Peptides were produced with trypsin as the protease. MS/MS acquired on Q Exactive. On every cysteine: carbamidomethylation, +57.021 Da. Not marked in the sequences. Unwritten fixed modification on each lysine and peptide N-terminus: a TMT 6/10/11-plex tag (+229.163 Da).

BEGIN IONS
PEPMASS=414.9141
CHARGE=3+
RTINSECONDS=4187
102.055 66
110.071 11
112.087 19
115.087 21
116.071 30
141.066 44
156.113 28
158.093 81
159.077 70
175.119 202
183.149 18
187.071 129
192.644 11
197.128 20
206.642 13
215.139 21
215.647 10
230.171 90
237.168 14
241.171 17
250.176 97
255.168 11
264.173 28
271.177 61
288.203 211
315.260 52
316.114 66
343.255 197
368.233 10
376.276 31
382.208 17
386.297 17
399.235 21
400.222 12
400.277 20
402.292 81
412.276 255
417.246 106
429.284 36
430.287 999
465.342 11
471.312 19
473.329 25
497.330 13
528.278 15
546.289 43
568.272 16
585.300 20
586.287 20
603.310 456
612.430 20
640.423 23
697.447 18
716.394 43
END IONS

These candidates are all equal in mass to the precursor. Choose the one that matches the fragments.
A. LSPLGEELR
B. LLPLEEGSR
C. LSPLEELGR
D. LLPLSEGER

A, that is, LSPLGEELR.

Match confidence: 99%
Assignments:
b2	430.287
y5	603.310
b2-18	412.276
y2	288.203
y1	175.119
b1	343.255
internal GE	187.071
y3	417.246
tag ion	230.171
a2	402.292
y1-17	158.093
internal GE-28	159.077
imm. E	102.055
internal GEE	316.114
y2-17	271.177
a1	315.260
y4	546.289
y6	716.394
b4	640.423
y3-18	399.235
y5-17	586.287
y5-18	585.300
a4	612.430
imm. R-17	112.087
b5	697.447
y4-18	528.278
y3-17	400.222